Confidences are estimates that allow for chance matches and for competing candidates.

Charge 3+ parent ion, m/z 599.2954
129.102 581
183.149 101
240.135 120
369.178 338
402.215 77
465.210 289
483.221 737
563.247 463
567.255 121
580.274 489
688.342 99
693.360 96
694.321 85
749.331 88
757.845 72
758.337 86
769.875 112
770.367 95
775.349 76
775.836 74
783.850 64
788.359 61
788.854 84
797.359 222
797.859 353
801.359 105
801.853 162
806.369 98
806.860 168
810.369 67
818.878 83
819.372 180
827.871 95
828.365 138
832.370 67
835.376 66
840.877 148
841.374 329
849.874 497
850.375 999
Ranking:
  EKYSLEQDIREKEE | 0.60
Annotated peaks: 240.135 = b2-H2O | 769.875 = y12²⁺ | 688.342 = y11²⁺ | 402.215 = y6²⁺

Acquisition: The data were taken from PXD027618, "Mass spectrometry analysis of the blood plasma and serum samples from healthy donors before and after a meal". Sampled organism(s): Homo sapiens. Experimental condition: material: blood serum; clinical group: healthy; extract: endogenous peptides (below 10 kDa ultrafiltrate, C18 desalted). These peptides were analyzed without prior protease digestion. The spectra were recorded on Q Exactive HF.